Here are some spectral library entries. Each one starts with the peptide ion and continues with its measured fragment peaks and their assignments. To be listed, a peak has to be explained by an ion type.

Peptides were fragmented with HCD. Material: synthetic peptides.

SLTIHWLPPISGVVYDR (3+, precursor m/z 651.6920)
795.400|100.00 y7+;
551.799|61.08 y10++;
851.478|58.40 b7+;
474.769|38.45 b8++;
708.368|35.74 y6+;
738.393|27.05 b6+;
453.209|25.90 y3+;
1005.537|24.79 y9+;
175.119|22.85 y1+;
523.296|16.48 b9++;
908.484|16.14 y8+;
173.129|12.59 a2+;
159.092|11.79 imm W;
833.467|11.41 b7-H2O+;
503.272|9.64 y9++;
183.149|8.76 int LP-CO;
308.197|8.76 int LPP;
465.764|8.40 b8-H2O++;
1102.590|8.28 y10+;
720.383|6.82 b6-H2O+;
437.232|6.46 int IHW;
823.484|6.32 a7+;
395.229|6.29 int PPIS;
244.129|6.26 int SGV;
201.123|6.20 b2+;
426.242|5.91 b7++;
436.183|5.76 y3-NH3+;
948.530|4.93 b8+;
538.277|4.68 int TIHW;
324.145|4.40 int HW;
110.071|4.10 imm H;
211.144|3.89 int LP;
352.197|3.84 int TIH;
542.793|3.78 y10-H2O++;
290.144|3.48 y2+;
298.177|3.22 int PIS;
273.120|3.05 y2-NH3+;
777.394|2.91 y7-H2O+;
302.171|2.56 b3+;
343.197|2.40 int SGVV;
1302.722|2.25 b12+;
195.113|2.15 int PP;
778.380|2.11 y7-NH3+;
534.307|2.10 b5-H2O+;
987.526|1.97 y9-H2O+;
272.176|1.90 int WL-CO;
417.237|1.86 b7-H2O++;
551.320|1.86 int PPISGV;
284.160|1.79 b3-H2O+;
397.245|1.77 b4-H2O+;
579.837|1.74 b10++;
300.169|1.73 int WL;
494.265|1.67 y9-H2O++;
514.290|1.65 b9-H2O++;
280.166|1.59 int PIS-H2O;
326.175|1.42 y5++;
167.118|1.40 int PP-CO;
642.861|1.38 b12-H2O++;
276.642|1.36 y4++;
158.092|1.33 y1-NH3+
Posterior probability: 99%